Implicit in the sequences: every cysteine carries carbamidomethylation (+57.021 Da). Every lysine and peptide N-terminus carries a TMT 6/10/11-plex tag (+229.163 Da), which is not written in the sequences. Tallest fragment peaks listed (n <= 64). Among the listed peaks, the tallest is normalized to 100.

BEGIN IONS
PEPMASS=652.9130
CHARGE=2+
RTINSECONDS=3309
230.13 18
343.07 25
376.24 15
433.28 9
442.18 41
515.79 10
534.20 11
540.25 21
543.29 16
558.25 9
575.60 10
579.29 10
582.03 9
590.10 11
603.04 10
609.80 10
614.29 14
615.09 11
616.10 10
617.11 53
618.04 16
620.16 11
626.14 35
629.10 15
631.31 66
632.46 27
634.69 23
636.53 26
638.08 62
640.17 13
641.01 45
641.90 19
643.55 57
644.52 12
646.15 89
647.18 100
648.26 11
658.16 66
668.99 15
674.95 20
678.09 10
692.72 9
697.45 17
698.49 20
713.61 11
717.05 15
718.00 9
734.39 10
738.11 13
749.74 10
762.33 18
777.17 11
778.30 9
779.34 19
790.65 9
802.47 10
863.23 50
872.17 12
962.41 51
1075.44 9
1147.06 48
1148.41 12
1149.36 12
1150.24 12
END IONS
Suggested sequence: IVESGTLK
ID confidence: very strong, 98%
Modified residues: only the fixed ones | Formula: C53[13C]8H107N11[15N]2O17 | Calculated monoisotopic mass: 1303.8117 Da | Precursor error: -0.2 ppm | Backbone bonds with an ion: 6 of 7 | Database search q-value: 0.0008 | Source protein: Proto-oncogene tyrosine-protein kinase ROS (Ros1, Q78DX7) | Order not fixed by the main ion series: T6-L7
Explained peaks: b1 (343.07) | y1 (376.24) | b2 (442.18) | a3 (543.29) | y3 (590.10) | b4-H2O (640.17) | p-H2O++ (643.55) | y4 (647.18) | y4 isotope (648.26) | b4 (658.16) | y5 (734.39) | y6 (863.23) | y7 (962.41)

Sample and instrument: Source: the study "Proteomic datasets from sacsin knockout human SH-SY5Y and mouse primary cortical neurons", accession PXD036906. Source organism: Mus musculus. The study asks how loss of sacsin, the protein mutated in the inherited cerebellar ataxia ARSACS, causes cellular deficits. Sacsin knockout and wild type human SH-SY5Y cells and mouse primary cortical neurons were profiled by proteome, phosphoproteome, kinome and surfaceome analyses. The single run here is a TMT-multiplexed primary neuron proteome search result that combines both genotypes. Digestion: trypsin. Dissociation method: CID. Fragment tolerance: 0.5 m/z.